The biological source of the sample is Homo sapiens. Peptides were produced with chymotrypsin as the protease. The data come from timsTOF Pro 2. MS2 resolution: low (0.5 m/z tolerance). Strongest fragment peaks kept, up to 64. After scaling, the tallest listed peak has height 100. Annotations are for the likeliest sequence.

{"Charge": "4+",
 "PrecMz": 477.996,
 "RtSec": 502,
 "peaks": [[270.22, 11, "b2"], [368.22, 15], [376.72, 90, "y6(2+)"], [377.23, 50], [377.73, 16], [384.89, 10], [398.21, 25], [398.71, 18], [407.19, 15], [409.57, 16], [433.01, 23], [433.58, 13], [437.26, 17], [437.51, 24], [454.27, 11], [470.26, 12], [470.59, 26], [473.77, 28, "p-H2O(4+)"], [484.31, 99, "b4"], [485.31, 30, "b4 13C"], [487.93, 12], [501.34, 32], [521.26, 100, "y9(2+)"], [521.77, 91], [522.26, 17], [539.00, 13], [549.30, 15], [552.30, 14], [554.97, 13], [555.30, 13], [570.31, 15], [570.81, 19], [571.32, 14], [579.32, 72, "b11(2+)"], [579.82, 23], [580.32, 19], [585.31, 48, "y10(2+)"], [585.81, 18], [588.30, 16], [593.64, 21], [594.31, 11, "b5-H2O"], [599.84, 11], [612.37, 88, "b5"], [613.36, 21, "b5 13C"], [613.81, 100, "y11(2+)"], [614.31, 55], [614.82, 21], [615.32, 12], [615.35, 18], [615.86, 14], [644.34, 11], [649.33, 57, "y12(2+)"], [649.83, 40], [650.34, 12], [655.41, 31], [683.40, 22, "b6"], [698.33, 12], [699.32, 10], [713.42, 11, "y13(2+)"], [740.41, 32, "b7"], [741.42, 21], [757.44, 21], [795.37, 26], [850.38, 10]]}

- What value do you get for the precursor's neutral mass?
  From (m/z − 1.00728) × 4 we get 1907.955 Da.

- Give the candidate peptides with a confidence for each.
    IRVDQAGKSSDNRSRGY [0.99]

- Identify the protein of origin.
  Cold-inducible RNA-binding protein (CIRBP, Q14011), residues 77 to 93.